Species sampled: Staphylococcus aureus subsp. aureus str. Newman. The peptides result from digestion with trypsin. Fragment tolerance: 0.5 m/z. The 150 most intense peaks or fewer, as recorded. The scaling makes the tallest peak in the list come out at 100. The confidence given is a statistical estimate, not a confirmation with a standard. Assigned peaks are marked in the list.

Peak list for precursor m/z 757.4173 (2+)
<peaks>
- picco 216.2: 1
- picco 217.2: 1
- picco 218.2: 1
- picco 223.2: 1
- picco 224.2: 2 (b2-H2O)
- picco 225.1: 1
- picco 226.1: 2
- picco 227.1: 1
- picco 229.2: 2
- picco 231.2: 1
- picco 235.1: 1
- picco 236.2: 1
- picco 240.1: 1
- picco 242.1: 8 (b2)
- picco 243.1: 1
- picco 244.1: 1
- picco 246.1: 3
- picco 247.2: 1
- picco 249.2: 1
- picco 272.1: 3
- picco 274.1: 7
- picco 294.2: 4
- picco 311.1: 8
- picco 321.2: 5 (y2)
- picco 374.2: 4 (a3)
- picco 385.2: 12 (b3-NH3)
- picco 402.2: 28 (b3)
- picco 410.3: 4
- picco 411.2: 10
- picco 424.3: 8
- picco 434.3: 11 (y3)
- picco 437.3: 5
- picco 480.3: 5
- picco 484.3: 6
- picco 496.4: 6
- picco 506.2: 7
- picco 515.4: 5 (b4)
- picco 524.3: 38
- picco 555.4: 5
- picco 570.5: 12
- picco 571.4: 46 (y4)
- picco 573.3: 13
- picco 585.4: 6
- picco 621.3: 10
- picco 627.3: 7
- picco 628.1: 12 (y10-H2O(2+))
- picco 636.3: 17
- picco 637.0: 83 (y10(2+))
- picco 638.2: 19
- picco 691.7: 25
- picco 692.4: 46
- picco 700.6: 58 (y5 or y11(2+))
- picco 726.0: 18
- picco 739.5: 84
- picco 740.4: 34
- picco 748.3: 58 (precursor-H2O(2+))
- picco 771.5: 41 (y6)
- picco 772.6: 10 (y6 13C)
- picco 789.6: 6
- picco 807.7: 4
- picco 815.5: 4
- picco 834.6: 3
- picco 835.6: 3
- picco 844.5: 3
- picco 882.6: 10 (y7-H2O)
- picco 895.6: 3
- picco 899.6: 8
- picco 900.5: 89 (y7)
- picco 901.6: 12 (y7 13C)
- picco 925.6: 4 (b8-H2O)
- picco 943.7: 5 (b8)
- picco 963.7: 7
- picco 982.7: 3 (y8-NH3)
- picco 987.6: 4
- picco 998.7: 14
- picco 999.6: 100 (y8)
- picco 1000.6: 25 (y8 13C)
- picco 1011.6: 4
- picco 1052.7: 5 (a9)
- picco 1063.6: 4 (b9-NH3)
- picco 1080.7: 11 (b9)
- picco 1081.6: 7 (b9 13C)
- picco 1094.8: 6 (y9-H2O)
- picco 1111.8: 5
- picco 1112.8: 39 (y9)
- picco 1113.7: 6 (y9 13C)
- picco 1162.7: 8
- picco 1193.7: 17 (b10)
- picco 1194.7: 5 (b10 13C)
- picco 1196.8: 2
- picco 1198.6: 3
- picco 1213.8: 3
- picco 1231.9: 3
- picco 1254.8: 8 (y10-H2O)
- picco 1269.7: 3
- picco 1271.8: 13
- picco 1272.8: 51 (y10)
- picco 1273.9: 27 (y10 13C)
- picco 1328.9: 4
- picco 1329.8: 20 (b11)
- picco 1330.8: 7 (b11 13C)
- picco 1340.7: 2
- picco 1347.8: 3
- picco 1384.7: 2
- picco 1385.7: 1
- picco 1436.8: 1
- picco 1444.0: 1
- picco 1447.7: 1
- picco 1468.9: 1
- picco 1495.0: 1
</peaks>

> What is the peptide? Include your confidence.
#1 IQC[Carbamidomethyl]IVEAEHLK[Label:13C(6)15N(2)]R[Label:13C(6)15N(4)] (prob. 0.99)

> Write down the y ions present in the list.
y2, y3, y4, y6, y7, y8, y9 and y10.

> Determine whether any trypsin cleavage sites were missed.
The peptide contains none.